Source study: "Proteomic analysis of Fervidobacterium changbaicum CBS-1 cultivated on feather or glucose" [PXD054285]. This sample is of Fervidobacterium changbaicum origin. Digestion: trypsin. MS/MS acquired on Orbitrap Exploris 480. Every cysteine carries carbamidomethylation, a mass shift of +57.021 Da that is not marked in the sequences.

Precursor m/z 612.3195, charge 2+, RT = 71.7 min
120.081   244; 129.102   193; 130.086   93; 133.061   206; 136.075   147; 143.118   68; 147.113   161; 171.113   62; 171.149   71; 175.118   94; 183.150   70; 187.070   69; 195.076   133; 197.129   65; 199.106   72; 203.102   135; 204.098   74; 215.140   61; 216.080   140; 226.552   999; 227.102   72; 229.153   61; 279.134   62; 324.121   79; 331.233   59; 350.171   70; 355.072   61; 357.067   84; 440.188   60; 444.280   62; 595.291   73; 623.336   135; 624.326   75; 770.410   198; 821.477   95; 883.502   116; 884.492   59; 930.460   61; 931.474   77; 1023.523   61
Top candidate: NPEIFYEALK
Confidence: 99%
Monoisotopic mass: 1222.6234 Da; Share of listed intensity explained: 33%; Bonds covered: 5 of 9; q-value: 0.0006; Taxon: Fervidobacterium changbaicum; Observed mass: 1222.624 Da
Fragment annotation: 120.081 imm. F, 129.102 y1-H2O, 130.086 y1-NH3, 136.075 imm. Y, 147.113 y1, 195.076 b2-NH3, 324.121 b3-NH3, 331.233 y3, 623.336 y5, 770.410 y6, 883.502 y7